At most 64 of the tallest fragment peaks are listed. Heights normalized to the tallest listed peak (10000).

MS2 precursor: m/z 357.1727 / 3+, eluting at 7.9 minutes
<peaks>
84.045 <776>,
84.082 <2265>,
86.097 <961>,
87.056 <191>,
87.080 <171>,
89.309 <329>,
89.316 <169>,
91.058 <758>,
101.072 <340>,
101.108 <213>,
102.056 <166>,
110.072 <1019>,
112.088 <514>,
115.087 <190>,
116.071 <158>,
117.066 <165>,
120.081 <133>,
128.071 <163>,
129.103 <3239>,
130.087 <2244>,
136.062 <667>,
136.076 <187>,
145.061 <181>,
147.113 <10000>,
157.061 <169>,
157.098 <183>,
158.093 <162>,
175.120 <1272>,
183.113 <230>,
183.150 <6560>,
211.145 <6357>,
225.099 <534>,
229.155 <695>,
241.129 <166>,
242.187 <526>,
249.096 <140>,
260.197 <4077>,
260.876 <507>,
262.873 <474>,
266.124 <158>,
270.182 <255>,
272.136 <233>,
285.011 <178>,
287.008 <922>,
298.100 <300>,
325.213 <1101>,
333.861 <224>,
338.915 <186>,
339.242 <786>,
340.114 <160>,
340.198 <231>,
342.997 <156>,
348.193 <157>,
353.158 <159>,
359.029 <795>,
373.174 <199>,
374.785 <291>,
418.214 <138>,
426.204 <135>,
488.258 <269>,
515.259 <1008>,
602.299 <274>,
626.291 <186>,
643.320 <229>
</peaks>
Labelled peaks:
- y1, 175.120
- y4, 515.259
- y5, 643.320
- y1-17, 158.093
- y2-18, 272.136
- y5-17, 626.291
- imm(Q-17), 84.045
- imm(Q), 101.072
- imm(H), 110.072
- imm(R-17), 112.088
Plausible peptides:
#1 TTSHQPQDR [strong, 90%]
Monoisotopic mass: 1068.4948 Da | Share of listed intensity explained: 10% | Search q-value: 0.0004 | Source protein: Equilibrative nucleoside transporter 1 (SLC29A1, Q99808) | Species: Homo sapiens | Precursor neutral mass: 1068.496 Da | Stretches of unproven order: T1-H4, P6-D8

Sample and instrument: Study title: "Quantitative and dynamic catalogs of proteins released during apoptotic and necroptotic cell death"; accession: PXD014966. The sample derives from Homo sapiens. Sample conditions: time: 3 h; method: label-free. Proteins were cut into peptides with trypsin. Precursors were fragmented using HCD.